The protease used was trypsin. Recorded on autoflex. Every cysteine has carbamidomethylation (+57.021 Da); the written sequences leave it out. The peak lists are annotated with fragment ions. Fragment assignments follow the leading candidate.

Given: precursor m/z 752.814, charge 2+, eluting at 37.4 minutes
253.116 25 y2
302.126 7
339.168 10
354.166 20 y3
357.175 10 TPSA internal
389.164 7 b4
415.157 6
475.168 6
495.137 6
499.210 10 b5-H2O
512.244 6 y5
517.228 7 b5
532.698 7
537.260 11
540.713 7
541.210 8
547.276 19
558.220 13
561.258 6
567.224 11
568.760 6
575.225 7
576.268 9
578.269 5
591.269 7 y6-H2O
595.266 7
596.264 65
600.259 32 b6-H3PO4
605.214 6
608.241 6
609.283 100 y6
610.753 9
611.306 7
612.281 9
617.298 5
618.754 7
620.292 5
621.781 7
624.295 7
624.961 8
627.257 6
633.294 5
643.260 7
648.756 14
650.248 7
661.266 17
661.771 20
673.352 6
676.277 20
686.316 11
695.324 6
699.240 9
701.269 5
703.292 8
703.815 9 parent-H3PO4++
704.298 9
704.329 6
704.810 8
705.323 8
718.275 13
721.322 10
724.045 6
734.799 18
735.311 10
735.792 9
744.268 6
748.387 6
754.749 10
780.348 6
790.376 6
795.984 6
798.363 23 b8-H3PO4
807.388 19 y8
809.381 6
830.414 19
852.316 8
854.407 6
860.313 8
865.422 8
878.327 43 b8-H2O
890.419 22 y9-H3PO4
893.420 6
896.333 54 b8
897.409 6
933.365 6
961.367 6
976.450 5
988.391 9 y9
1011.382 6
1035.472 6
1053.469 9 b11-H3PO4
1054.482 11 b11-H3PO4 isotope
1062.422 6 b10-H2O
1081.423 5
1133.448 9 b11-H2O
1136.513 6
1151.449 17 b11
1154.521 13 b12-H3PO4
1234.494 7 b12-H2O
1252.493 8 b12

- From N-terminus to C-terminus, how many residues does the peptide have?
  14 residues long.

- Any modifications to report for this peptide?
  Yes, as follows: phosphorylation on T6.

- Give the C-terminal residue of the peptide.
  That is phenylalanine (F).

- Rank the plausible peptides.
  TAESQT[Phospho]PTPSATSF, probability 0.98

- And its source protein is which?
  Double-stranded RNA-specific adenosine deaminase (ADAR, P55265), residues 596 to 609.